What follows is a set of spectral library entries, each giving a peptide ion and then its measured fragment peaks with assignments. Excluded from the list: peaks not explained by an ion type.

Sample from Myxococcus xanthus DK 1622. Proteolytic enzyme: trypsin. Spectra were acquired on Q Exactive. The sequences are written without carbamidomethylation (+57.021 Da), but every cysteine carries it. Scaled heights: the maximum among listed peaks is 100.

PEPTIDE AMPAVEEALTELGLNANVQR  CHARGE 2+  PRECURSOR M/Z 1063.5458
871.476;100 <y8+>
1214.651;80 <y11+>
1113.602;55 <y10+>
984.562;50 <y9+>
1327.738;40 <y12+>
268.166;38 <internal PAV>
1656.856;37 <y15+>
169.097;36 <internal PA>
701.372;35 <y6+>
597.290;33 <internal PAVEEA>
1398.763;33 <y13+>
1527.808;30 <y14+>
175.119;29 <y1+>
397.210;29 <internal PAVE>
814.452;18 <y7+>
587.323;18 <y5+>
799.365;17 <b8+>
303.176;17 <y2+>
Match confidence: firm

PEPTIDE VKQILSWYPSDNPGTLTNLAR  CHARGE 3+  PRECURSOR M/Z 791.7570
942.536;100 <y9+>
574.332;52 <y5+>
845.484;51 <y8+>
175.119;40 <y1+>
687.416;40 <y6+>
471.773;38 <y9++>
414.162;33 <internal PSDN>
788.462;32 <y7+>
1018.575;29 <b8+>
678.351;29 <y13++>
1355.692;28 <y13+>
462.768;23 <y9-H2O++>
473.284;20 <y4+>
274.119;20 <internal SW>
1056.581;19 <y10+>
300.119;18 <internal PSD>
855.509;17 <b7+>
924.535;14 <y9-H2O+>
356.230;14 <b3+>
582.399;14 <b5+>
1258.647;13 <y12+>
185.092;12 <internal PS>
1338.674;12 <y13-NH3+>
759.884;12 <y14++>
228.171;11 <b2+>
355.233;11 <internal QIL>
669.841;11 <y13-NH3++>
469.316;11 <b4+>
256.129;10 <internal PGT>
1171.615;10 <y11+>
242.150;9 <internal QI>
246.156;9 <y2+>
Match confidence: firm